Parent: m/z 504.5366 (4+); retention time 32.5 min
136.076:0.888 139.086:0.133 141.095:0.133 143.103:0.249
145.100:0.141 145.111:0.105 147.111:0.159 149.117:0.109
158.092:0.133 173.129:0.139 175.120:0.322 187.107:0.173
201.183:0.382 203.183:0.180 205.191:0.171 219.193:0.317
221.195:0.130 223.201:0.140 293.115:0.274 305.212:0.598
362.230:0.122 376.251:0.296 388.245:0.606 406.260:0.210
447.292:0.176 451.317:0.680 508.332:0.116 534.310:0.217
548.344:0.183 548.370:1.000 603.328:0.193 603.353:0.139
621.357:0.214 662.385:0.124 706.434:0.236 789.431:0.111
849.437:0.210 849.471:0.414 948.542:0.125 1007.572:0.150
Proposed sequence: (itraq8)-TQSLDVYELNPK(itraq8)
Reliability: almost certain, 99%
Runners-up: none
PTMs: an iTRAQ 8-plex tag on the N-terminus and an iTRAQ 8-plex tag on K12
Formula: C76[13C]14H147N21[15N]2O28
Mass error: -1.2 ppm
Organism: Felis catus
Order taken from the database: L4-D5, Y7-E8, L9-N10
Annotation: y2 = 548.370 | immonium Y = 136.076 | y1 = 451.317 | y4²⁺ = 388.245 | intact tag = 305.212 | b5 = 849.471 | int. YE = 293.115 | b2 = 534.310 | b3 = 621.357 | b1 = 406.260 | b6 = 948.542

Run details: Derived from Felis catus. Experimental condition: time: 7 days post-infection. Proteins were cut into peptides with trypsin. What were the spectra measured on? TripleTOF 5600.